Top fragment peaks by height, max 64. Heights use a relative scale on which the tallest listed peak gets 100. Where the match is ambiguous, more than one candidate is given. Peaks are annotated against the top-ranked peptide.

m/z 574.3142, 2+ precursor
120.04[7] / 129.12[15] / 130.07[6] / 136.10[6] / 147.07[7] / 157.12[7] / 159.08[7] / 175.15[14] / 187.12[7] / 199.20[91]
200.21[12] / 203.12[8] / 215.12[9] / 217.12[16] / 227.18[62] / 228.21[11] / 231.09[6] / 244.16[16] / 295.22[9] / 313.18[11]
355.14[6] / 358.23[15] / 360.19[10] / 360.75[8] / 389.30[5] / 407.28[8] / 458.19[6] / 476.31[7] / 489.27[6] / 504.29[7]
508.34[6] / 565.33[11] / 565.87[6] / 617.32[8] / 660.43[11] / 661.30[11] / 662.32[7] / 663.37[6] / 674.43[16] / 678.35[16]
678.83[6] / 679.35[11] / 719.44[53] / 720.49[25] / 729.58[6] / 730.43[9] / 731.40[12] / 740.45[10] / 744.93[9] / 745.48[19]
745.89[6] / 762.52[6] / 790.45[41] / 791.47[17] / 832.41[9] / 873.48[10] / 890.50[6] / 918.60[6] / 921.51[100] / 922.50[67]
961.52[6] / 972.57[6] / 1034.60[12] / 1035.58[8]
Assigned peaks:
  129.12 y1-H2O
  136.10 imm Y
  147.07 y1
  199.20 a2
  227.18 b2
  244.16 y2
  358.23 b3
  360.19 y6++
  389.30 y3-H2O
  407.28 y3
  565.33 parent-H2O++
  719.44 y6
  720.49 y6 13C
  790.45 y7
  791.47 y7 13C
  921.51 y8
  922.50 y8 13C
  1034.60 y9
  1035.58 y9 13C
Call: IIMAPNTYPK
Probability: 99%
Modified residues: none; Calculated mass: 1146.6107 Da; Protein: Probable tRNA pseudouridine synthase B (truB, A9A5A3); Protein positions: 313-322; Precursor neutral mass: 1146.614 Da

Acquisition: The sample was obtained from Nitrosopumilus maritimus SCM1. Sample conditions: strain: SCM1; material: whole cells; medium: trace metal clean medium with 1 mM ammonia. Enzymatic digestion was performed using trypsin. Instrument | Orbitrap Fusion. Low-resolution MS/MS; allow 0.5 m/z on fragment masses.